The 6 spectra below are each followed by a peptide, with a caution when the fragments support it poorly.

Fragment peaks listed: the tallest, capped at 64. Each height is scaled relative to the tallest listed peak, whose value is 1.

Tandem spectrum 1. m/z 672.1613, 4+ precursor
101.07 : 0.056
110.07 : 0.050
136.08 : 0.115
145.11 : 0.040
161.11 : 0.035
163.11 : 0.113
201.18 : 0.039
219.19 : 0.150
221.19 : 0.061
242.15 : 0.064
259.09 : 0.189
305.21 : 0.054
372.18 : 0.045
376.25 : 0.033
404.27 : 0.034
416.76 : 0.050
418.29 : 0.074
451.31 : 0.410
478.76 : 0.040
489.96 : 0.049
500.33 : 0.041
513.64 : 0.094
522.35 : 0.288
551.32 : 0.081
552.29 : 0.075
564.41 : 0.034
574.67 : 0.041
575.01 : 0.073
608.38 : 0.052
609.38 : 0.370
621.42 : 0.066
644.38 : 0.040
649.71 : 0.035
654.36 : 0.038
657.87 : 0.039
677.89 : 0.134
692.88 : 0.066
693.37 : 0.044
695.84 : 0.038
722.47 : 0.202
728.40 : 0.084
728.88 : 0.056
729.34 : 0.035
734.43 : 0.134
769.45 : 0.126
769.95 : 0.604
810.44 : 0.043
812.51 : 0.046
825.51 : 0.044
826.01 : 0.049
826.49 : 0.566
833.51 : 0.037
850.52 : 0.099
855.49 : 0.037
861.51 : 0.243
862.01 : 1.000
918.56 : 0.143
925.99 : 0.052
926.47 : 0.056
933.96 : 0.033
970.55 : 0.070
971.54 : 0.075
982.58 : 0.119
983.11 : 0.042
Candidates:
1. [iTRAQ8plex]-VK[iTRAQ8plex]YPEELALAIQLSAK[iTRAQ8plex] (99%)
Mods: an iTRAQ 8-plex tag on the N-terminus, an iTRAQ 8-plex tag on K2 and an iTRAQ 8-plex tag on K16; Bond coverage: 11 of 15; Species: Phaeodactylum tricornutum; Residues whose order the peaks leave open: V1-Y3, P4-E6
Peaks accounted for: immonium Q = 101.07; immonium Y = 136.08; internal IQ = 242.15; internal EE = 259.09; tag ion = 305.21; internal EEL = 372.18; y5-H2O²⁺ = 416.76; y1 = 451.31; b3²⁺ = 500.33; y2 = 522.35; y3 = 609.38; b6²⁺ = 677.89; y4 = 722.47; b7²⁺ = 734.43; b8²⁺ = 769.95; b9²⁺ = 826.49; y5 = 850.52; b10²⁺ = 862.01; b11²⁺ = 918.56; b12²⁺ = 982.58

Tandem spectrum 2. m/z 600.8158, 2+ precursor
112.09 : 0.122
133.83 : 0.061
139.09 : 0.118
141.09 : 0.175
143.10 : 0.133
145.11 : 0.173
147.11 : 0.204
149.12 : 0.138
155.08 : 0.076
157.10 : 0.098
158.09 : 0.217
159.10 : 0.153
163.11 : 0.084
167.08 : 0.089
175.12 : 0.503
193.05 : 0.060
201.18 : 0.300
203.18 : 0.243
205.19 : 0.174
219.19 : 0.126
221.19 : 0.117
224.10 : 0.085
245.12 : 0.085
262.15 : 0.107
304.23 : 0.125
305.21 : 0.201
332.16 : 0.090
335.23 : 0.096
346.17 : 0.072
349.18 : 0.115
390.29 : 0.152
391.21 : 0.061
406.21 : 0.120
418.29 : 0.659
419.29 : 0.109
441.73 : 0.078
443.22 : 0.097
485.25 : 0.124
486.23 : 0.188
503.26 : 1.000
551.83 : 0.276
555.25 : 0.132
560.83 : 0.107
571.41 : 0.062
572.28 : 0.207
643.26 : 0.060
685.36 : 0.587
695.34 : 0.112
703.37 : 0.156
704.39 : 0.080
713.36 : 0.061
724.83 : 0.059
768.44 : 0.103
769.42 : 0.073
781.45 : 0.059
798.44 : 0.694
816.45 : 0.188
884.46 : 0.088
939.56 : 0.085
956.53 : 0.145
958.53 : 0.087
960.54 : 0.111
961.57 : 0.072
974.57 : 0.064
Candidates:
1. [iTRAQ8plex]-ILS[Phospho]PGSSR (98%)
Mods: an iTRAQ 8-plex tag on the N-terminus and phosphorylation on S3; Bond coverage: 6 of 7; Species: Phaeodactylum tricornutum; Residues whose order the peaks leave open: L2-S3
Peaks accounted for: immonium R-NH3 = 112.09; internal PG = 155.08; y1-NH3 = 158.09; y1 = 175.12; y2-NH3 = 245.12; y2 = 262.15; y3-NH3 = 332.16; y3 = 349.18; a1 = 390.29; y4 = 406.21; b1 = 418.29; y5-H2O = 485.25; y5-NH3 = 486.23; y5 = 503.26; parent-H3PO4²⁺ = 551.83; y6-H3PO4 = 572.28; y7-H3PO4 = 685.36

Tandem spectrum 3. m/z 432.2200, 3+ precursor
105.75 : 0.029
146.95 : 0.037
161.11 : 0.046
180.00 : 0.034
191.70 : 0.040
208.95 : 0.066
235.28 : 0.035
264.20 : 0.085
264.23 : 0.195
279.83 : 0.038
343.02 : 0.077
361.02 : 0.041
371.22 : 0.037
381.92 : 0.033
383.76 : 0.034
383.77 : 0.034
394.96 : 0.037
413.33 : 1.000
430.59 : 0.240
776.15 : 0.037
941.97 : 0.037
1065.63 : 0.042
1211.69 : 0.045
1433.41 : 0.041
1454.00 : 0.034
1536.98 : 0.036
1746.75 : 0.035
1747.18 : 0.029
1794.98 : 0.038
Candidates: unidentified

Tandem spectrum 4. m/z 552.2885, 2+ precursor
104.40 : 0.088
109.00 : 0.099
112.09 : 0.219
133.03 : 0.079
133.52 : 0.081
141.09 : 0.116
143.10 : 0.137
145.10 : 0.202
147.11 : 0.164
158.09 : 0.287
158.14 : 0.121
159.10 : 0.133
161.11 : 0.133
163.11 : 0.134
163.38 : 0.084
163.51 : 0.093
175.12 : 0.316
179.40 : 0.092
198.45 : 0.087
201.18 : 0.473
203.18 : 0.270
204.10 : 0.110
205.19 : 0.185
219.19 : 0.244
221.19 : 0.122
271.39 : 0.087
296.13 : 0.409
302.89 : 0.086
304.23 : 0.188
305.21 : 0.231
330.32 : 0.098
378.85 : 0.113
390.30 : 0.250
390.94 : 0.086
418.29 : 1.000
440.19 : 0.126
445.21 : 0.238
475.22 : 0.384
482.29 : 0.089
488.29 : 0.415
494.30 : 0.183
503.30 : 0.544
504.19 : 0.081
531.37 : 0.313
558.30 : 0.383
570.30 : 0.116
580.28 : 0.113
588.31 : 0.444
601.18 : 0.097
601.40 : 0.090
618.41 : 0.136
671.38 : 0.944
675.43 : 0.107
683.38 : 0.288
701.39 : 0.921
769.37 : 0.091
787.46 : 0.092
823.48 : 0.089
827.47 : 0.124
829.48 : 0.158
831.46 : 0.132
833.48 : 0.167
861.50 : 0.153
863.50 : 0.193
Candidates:
1. [iTRAQ8plex]-LLSGSS[Phospho]R (50%)
2. [iTRAQ8plex]-LLSGS[Phospho]SR (20%)
3. none of these (30%)
Peaks accounted for, taking the likeliest candidate: immonium R-NH3 = 112.09; y1-NH3 = 158.09; y1 = 175.12; tag ion = 305.21; a1 = 390.30; b1 = 418.29; y5-H3PO4 = 475.22; parent-H3PO4²⁺ = 503.30; b2 = 531.37; y6-H3PO4 = 588.31; b3 = 618.41; b4 = 675.43

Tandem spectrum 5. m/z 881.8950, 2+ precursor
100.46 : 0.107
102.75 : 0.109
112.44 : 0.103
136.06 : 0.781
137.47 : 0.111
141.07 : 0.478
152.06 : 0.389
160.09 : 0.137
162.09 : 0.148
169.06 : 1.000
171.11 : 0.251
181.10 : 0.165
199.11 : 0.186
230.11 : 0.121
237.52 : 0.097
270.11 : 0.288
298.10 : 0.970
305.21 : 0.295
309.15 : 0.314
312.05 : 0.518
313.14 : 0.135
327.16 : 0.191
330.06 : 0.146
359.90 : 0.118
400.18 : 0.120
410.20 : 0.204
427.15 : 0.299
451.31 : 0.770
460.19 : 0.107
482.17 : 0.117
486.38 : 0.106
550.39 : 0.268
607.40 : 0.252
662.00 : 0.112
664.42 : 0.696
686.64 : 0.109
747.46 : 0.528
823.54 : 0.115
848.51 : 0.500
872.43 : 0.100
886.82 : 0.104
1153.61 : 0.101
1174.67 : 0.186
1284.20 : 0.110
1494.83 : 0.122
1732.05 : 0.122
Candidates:
1. [Acetyl]-S[Phospho]GEEPTQTM[Oxidation]GGVK[iTRAQ8plex] (95%)
Mods: acetylation on the N-terminus, phosphorylation on S1, oxidation on M9 and an iTRAQ 8-plex tag on K13; Bond coverage: 4 of 12; Species: Phaeodactylum tricornutum; Residues whose order the peaks leave open: S1-M9
Peaks accounted for: b2-H3PO4 = 169.06; b3-H3PO4 = 298.10; b4-H3PO4 = 427.15; y1 = 451.31; y2 = 550.39; y3 = 607.40; y4 = 664.42; y6-CH4SO = 848.51; y9-CH4SO = 1174.67

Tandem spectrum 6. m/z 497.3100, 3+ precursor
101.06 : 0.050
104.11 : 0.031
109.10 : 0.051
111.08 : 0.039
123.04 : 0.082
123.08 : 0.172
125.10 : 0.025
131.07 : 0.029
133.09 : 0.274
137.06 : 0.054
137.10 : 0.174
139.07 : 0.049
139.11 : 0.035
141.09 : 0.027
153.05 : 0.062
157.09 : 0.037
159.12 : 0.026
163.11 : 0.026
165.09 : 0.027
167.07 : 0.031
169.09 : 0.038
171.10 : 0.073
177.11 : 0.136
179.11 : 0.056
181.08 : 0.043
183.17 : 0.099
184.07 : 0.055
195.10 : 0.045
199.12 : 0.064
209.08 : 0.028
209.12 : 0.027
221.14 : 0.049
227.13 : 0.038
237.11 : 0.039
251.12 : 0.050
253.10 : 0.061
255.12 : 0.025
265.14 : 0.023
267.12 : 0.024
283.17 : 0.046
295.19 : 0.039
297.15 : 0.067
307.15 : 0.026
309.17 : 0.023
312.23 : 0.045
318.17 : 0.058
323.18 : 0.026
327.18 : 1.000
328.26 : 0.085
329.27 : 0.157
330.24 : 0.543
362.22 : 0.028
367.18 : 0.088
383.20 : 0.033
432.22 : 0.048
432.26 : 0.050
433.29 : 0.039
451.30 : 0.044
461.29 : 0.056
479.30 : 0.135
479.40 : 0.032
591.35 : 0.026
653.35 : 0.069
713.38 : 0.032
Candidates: unidentified

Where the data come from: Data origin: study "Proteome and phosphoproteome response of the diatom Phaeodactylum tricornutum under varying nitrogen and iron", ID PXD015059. Biological source: Phaeodactylum tricornutum. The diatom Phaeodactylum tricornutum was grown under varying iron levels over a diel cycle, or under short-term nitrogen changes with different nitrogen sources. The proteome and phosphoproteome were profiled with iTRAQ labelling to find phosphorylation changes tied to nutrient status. Digestion of the proteins employed trypsin. Mass spectrometer: LTQ Orbitrap Velos.